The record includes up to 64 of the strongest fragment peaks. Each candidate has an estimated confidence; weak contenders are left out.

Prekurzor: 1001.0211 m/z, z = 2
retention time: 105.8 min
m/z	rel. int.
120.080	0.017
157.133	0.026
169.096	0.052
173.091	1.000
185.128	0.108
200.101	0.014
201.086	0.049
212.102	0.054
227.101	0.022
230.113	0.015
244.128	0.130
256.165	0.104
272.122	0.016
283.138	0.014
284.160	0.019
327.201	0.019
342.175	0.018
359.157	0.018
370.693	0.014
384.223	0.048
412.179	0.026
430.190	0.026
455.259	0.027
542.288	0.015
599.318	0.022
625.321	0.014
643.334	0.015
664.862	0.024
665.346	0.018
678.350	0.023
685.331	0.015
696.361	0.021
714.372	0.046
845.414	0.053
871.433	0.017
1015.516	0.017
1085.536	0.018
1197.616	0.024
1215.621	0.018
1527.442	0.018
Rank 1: ALAAGASTAMLGSLLAGTAEAPG (high, 99%)
Calculated mass: 2000.0248 Da
Precursor error: +1.4 ppm
Bonds covered: 13 of 22
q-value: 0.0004
Peptide ends: one end was not made by the enzyme
Ions assigned: y2 (173.091); y3 (244.128); b2 (185.128); b3 (256.165); b4 (327.201); b5 (384.223); b6 (455.259); b7 (542.288); b8 (643.334); b9 (714.372); b10 (845.414); b12 (1015.516); b14 (1215.621); b8-H2O (625.321); b9-H2O (696.361); b14-H2O (1197.616); a2 (157.133); AP internal (169.096); AAG internal (200.101); AE internal (201.086); AGT-H2O internal (212.102); AGT internal (230.113); AEA internal (272.122)

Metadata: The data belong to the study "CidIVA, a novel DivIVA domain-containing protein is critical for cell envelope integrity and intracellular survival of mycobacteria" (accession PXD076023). Recorded for this sample: organism: Mycobacterium smegmatis; material: cell lysate immunoprecipitate; treatment: anti-FLAG pull-down; time: 12 h growth. Enzyme: trypsin. Measured on orbitrap (HCD).